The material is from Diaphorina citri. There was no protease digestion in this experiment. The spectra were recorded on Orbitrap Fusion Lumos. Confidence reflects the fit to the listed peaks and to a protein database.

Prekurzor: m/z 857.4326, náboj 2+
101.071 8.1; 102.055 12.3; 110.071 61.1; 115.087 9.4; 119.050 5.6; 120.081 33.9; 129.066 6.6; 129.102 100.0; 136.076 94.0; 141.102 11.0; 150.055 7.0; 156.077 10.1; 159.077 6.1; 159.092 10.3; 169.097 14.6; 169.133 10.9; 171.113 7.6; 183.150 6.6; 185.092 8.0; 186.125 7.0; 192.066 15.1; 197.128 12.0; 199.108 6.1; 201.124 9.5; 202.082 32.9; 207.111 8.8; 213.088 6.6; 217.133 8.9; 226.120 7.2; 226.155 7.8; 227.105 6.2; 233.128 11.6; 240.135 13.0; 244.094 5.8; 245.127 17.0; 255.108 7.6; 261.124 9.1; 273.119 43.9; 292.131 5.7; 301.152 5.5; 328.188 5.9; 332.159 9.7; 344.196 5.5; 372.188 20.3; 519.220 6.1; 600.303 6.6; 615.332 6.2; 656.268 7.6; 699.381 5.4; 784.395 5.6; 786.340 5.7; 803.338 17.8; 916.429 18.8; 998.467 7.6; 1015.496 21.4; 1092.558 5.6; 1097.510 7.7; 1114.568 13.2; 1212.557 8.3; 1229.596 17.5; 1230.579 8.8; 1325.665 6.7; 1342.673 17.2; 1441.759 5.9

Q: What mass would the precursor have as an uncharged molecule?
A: Using (m/z − 1.00728) × 2, the mass is 1712.851 Da.

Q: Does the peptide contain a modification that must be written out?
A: No reportable modification.

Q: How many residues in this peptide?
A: Residue count: 15.

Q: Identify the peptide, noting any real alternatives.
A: NSAVLDVVIFHRDDN
Estimated probability: 0.99

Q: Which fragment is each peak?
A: 110.071 is imm(H) | 120.081 is imm(F) | 159.077 is internal SA | 171.113 is internal AV | 202.082 is b(2) | 245.127 is a(3) | 255.108 is b(3)-18 | 273.119 is b(3) | 328.188 is internal VLD | 344.196 is a(4) | 372.188 is b(4) | 519.220 is y(4) | 600.303 is b(6) | 656.268 is y(5) | 803.338 is y(6) | 916.429 is y(7) | 998.467 is y(8)-17 | 1015.496 is y(8) | 1114.568 is y(9) | 1212.557 is y(10)-17 | 1229.596 is y(10) | 1325.665 is y(11)-17 | 1342.673 is y(11) | 1441.759 is y(12)

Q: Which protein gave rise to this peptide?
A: Allergen Cr-PI (LOC103514781, A0A1S4EI64), residues 999 to 1013.

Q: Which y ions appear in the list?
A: y4, y5, y6, y7, y8, y9, y10, y11 and y12.

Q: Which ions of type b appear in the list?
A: b2, b3, b4 and b6.

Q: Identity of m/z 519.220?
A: The ion y(4) gives the peak at m/z 519.220; it corresponds to the last 4 residues (RDDN), charge 1+.